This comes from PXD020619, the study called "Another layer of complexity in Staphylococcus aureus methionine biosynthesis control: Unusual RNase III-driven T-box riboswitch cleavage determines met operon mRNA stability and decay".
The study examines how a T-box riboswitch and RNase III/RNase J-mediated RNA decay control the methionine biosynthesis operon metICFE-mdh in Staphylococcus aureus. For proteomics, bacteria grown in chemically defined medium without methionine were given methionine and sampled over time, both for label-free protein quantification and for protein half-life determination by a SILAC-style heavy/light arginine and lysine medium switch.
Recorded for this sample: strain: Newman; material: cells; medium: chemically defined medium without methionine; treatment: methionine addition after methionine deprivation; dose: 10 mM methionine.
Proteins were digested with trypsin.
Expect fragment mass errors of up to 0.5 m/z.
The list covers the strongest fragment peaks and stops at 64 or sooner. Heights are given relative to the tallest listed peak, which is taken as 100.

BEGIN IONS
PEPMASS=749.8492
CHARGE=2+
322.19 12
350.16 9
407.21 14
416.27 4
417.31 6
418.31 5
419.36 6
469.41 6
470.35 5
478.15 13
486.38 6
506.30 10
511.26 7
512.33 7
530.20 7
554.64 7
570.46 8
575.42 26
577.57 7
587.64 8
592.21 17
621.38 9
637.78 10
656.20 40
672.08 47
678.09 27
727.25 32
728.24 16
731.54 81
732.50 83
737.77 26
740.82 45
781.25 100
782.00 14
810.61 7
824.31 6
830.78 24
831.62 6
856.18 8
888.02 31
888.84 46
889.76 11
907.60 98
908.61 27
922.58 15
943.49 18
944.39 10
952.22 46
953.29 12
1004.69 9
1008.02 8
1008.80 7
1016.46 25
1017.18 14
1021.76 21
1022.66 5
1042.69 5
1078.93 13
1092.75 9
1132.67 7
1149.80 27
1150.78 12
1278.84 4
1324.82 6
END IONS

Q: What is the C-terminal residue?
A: Arginine (R).

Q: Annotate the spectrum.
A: 810.61 -> y7 | 907.60 -> y8 +P | 1021.76 -> y9 +N | 1092.75 -> y10 +A | 1149.80 -> y11 +G | 1278.84 -> y12 +E | 350.16 -> b2 +[+57.0215]-YE | 407.21 -> b3 +G | 478.15 -> b4 +A | 592.21 -> b5 +N | 1324.82 -> b12 | 1004.69 -> y9-NH3 | 1132.67 -> y11-NH3 | 322.19 -> a2 | 575.42 -> b5-NH3 or y11++ | 740.82 -> precursor-H2O++ | 908.61 -> y8 M+1 | 1022.66 -> y9 M+1 | 1150.78 -> y11 M+1

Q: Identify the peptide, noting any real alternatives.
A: [+57.0215]-YEGANPTGSFKDR
P(correct): 85%
Lower-ranked matches: something else, probability 15%

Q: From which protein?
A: Threonine synthase (thrC, A0A0H3KG89), residues 51 to 63.

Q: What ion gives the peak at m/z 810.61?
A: The m/z 810.61 peak is y7, meaning the last 7 residues (TGSFKDR), charge 1+.